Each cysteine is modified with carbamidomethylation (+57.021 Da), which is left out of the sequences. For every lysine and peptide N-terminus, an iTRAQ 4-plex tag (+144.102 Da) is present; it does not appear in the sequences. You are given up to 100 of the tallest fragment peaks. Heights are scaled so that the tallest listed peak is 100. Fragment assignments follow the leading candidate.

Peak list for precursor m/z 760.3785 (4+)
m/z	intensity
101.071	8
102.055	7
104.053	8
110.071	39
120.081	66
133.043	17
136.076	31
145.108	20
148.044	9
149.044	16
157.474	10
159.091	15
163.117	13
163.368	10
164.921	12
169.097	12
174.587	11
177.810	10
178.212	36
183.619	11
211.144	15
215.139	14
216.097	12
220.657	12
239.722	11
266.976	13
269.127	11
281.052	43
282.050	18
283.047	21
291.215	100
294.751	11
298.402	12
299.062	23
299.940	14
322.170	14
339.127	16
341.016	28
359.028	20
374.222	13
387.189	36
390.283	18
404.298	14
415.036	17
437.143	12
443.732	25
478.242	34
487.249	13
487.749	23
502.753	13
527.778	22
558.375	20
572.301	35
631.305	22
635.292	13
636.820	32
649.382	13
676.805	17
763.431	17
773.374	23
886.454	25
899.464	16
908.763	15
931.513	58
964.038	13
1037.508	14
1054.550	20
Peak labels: 291.215: y(1) +K, 390.283: y(2) +V, 649.382: y(4) +QM, 763.431: y(5) +N, 931.513: y(7) +PA, 773.374: b(5), 387.189: b(5) 2+, 886.454: b(6) +L, 443.732: b(6) 2+, 487.249: b(7) 2+ +S, 572.301: b(9) 2+ +VA, 636.820: b(10) 2+ +E, 478.242: b(7)-H2O 2+, 1054.550: b(8)-H2O, 527.778: b(8)-H2O 2+, 169.097: PA internal, 215.139: IT internal, 216.097: TN internal, 101.071: immonium Q, 102.055: immonium E, 104.053: immonium M, 110.071: immonium H, 120.081: immonium F, 133.043: immonium C(cam), 136.076: immonium Y, 145.108: tag ion
What it could be:
1) AYHEQLSVAEITNACFEPANQMVK	probable, 90%
Chemical formula: C127[13C]6H208N34[15N]2O41S2
Theoretical neutral mass: 3037.4881 Da
Error: -1.1 ppm
Intensity explained: 52%
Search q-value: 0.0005
Observed mass: 3037.485 Da

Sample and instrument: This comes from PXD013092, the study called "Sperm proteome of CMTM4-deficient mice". In terms of species, the sample is from Mus musculus. Sample conditions: material: sperm; itraq mix: Cmtm4 knockout and wild type. Proteins were digested with trypsin. Which instrument? Q Exactive.